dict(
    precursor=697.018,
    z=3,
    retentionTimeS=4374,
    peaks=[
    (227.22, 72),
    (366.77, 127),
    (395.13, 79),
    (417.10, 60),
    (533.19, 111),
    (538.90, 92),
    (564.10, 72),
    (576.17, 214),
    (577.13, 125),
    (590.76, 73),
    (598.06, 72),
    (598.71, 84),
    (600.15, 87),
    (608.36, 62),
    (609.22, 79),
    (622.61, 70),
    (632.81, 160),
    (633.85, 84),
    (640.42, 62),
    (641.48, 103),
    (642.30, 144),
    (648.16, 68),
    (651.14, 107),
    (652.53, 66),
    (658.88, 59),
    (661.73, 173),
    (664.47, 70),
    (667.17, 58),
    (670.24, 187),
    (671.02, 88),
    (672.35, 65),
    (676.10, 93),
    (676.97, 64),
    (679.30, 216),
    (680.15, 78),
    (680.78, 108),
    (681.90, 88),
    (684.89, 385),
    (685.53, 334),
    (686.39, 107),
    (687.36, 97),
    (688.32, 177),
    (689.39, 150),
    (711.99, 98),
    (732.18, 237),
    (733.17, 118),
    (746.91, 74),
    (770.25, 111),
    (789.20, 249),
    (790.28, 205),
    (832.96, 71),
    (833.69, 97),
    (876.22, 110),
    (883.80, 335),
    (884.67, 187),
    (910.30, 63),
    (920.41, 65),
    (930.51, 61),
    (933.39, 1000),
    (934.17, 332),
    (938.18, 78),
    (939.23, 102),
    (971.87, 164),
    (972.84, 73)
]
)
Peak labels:
- 417.10: y4
- 564.10: y5
- 732.18: y7
- 366.77: y7++
- 789.20: y8
- 395.13: y8++
- 876.22: y9
- 533.19: y11++
- 576.17: y12++
- 632.81: y13++
- 711.99: b7
- 938.18: b9
- 651.14: b13++
- 679.30: b14++
- 670.24: b14-H2O++
- 733.17: y7 13C
Rank 1: TSYGFGVLLSSTSGPAFNAGR 0.90
Mods: none; Molecular formula: C93H141N25O30; Calculated monoisotopic mass: 2088.0276 Da; Explained intensity: 26%; Cleavages seen: 9 of 20; Precursor neutral mass: 2088.032 Da; Stretches of unproven order: T1-V7, S11-T12, P15-A16, N18-R21

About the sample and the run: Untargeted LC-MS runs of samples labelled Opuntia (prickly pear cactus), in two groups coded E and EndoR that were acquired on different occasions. Protein cleavage by trypsin. Fragmentation method: CID. Fragment tolerance: 0.5 m/z.